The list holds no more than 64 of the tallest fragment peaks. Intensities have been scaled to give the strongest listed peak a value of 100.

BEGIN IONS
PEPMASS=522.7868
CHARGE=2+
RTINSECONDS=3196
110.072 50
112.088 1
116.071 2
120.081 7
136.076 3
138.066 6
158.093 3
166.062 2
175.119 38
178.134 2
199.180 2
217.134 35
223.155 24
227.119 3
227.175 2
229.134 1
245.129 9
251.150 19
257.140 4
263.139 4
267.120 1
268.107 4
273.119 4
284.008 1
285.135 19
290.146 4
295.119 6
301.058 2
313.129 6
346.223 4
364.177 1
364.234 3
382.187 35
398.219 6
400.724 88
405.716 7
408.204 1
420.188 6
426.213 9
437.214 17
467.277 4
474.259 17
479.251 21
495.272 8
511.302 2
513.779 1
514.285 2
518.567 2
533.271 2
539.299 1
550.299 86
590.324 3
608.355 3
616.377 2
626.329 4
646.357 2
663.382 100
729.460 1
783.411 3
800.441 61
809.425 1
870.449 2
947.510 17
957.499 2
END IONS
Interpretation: PFHIIFDR
Estimated confidence: near certain, 99%
Modified residues: none; Monoisotopic mass: 1043.5553 Da; Mass error: +3.6 ppm; Matched intensity: 87%; Cleavages seen: 7 of 7; Protein's organism: Homo sapiens; Neutral mass: 1043.559 Da; Order taken from the database: none
What each peak is:
110.072	H immonium
112.088	R-NH3 immonium
120.081	F immonium
158.093	y1-NH3
175.119	y1
199.180	int. II-CO
217.134	a2
223.155	int. HI-CO
227.119	b2-H2O
227.175	int. II
245.129	b2
251.150	int. HI
257.140	int. FH-CO
273.119	y2-NH3
285.135	int. FH
290.146	y2
364.177	b3-H2O
364.234	int. HII
382.187	b3
398.219	int. FHI
400.724	y6^2
420.188	y3-NH3
437.214	y3
467.277	a4
474.259	y7^2
495.272	b4
511.302	int. FHII
513.779	precursor-H2O^2
533.271	y4-NH3
550.299	y4
608.355	b5
646.357	y5-NH3
663.382	y5
783.411	y6-NH3
800.441	y6
870.449	b7
947.510	y7

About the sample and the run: Taxonomy: Homo sapiens. The data were collected using HCD fragmentation.